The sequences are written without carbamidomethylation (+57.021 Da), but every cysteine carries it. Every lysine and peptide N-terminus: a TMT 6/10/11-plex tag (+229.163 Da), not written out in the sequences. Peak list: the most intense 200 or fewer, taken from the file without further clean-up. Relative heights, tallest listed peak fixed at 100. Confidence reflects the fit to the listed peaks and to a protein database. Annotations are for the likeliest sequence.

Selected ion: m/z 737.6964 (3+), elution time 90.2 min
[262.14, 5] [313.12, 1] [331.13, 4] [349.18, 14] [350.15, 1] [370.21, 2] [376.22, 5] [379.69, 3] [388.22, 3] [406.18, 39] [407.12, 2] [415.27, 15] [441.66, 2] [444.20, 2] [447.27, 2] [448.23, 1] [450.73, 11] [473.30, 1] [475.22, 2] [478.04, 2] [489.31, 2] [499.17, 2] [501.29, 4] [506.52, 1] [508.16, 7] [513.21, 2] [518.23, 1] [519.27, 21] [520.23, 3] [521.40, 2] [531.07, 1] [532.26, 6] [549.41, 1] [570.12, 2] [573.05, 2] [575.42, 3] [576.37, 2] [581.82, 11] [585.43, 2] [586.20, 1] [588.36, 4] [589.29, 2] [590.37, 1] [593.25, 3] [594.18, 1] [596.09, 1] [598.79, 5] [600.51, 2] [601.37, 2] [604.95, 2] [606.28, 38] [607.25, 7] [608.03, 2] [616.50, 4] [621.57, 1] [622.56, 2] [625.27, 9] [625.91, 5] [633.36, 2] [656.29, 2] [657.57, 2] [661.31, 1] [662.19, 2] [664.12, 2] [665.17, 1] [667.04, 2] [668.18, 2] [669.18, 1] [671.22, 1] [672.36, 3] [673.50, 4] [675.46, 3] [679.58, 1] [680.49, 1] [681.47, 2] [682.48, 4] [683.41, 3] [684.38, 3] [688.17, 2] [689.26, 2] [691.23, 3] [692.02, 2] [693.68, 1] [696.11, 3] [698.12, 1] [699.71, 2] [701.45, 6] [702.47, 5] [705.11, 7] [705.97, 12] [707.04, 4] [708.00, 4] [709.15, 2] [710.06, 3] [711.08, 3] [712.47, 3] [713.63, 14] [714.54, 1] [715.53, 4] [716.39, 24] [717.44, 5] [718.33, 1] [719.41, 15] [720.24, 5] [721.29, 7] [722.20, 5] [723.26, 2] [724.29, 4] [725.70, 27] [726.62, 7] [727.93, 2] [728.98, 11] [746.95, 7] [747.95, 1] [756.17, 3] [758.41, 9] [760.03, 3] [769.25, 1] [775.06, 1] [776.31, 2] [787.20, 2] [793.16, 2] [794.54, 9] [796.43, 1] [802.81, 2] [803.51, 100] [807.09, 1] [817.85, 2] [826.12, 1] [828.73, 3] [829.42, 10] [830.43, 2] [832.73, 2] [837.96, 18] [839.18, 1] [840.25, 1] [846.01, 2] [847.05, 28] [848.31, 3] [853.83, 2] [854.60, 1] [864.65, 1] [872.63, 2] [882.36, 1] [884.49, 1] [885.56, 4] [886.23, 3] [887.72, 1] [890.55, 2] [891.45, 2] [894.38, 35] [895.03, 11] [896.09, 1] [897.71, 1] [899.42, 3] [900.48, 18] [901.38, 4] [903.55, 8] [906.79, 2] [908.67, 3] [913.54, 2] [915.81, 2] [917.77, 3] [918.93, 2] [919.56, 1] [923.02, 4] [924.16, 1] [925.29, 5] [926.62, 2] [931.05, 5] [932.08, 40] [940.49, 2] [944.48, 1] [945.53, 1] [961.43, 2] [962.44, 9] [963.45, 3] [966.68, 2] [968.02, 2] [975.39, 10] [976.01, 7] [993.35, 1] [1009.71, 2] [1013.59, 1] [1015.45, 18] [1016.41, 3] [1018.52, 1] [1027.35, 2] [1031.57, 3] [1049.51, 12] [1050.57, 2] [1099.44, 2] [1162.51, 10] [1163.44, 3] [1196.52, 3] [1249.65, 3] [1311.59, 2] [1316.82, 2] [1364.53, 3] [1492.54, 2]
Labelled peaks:
| m/z | ion |
|---|---|
| 262.14 | y(2) +SR |
| 349.18 | y(3) +S |
| 406.18 | y(4) +G |
| 519.27 | y(5) +L |
| 606.28 | y(6) +S |
| 719.41 | y(7) +L |
| 962.44 | y(9) +DQ |
| 1049.51 | y(10) +S |
| 1196.52 | y(11) +F |
| 598.79 | y(11)²⁺ |
| 1311.59 | y(12) +D |
| 532.26 | b(4) |
| 758.41 | b(6) +PE |
| 829.42 | b(7) +A |
| 900.48 | b(8) +A |
| 450.73 | b(8)²⁺ |
| 1015.45 | b(9) +D |
| 1162.51 | b(10) +F |
| 581.82 | b(10)²⁺ |
| 1249.65 | b(11) +S |
| 625.27 | b(11)²⁺ |
| 803.51 | b(14)²⁺ +DQL |
| 847.05 | b(15)²⁺ +S |
| 932.08 | b(17)²⁺ +LG |
| 975.39 | b(18)²⁺ +S |
| 388.22 | y(4)-H2O |
| 501.29 | y(5)-H2O |
| 794.54 | b(14)-H2O²⁺ |
| 837.96 | b(15)-H2O²⁺ |
| 894.38 | b(16)-H2O²⁺ |
| 447.27 | a(3) |
| 415.27 | b(7)²⁺ or y(8)-H2O²⁺ |
| 350.15 | y(3) 13C |
| 407.12 | y(4) 13C |
| 520.23 | y(5) 13C |
| 607.25 | y(6) 13C |
| 720.24 | y(7) 13C |
| 901.38 | b(8) 13C |
| 963.45 | y(9) 13C |
| 1016.41 | b(9) 13C |
| 1050.57 | y(10) 13C |
| 1163.44 | b(10) 13C |
Possible peptides: {"TSGGPEAADFSDQLSLGSSR": "99%"}
Elemental formula: C89[13C]4H148N25[15N]O36
Mass error: +0.9 ppm
Explained intensity: 55%
Bonds covered: 13 of 19
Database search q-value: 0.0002
Source protein: RNA polymerase II-associated protein 1 (RPAP1, Q9BWH6)
Taxon: Homo sapiens
Precursor neutral mass: 2210.067 Da

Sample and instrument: The origin of the sample is Homo sapiens. Digestion of the proteins employed trypsin. The instrument was Orbitrap Fusion Lumos, and the fragmentation method was CID. Fragments were measured at unit resolution, so match them within 0.5 m/z.